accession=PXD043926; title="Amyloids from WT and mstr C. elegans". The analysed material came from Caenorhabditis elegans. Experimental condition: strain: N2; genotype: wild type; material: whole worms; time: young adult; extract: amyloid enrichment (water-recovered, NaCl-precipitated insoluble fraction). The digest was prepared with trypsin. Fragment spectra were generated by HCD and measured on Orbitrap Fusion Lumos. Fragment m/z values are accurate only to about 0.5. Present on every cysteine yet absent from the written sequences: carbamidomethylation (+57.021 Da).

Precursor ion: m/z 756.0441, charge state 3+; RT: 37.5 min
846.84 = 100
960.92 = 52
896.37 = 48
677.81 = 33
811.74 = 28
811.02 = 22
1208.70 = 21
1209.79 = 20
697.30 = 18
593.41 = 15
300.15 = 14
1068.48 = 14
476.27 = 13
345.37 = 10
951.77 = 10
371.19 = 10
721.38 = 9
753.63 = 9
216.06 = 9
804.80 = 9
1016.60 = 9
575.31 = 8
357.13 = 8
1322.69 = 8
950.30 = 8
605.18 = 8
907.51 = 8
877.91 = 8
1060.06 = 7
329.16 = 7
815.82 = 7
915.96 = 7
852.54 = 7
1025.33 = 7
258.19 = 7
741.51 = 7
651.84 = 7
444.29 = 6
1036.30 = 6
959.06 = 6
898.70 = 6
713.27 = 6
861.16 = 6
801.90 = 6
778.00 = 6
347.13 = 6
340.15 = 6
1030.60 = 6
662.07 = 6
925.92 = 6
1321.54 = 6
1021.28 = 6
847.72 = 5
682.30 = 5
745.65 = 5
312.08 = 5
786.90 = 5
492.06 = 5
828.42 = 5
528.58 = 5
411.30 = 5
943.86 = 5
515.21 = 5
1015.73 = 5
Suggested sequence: MSQEVAIDALGDEWKGYVVR [confident, 99%]
Explained intensity: 53%
Organism: Caenorhabditis elegans
Observed mass: 2265.110 Da
Order not shown by the fragments: S2-Q3, I7-D8, A9-L10, G11-E13, G16-R20
Marked peaks:
593.41: y5
721.38: y6
907.51: y7
1208.70: y10
605.18: y10^2
697.30: y12^2
811.02: y14^2
846.84: y15^2
896.37: y16^2
960.92: y17^2
1068.48: y19^2
347.13: b3
476.27: b4
575.31: b5
951.77: y17-H2O^2
329.16: b3-H2O
741.51: b7-H2O
828.42: b15-H2O^2
1209.79: y10 iso1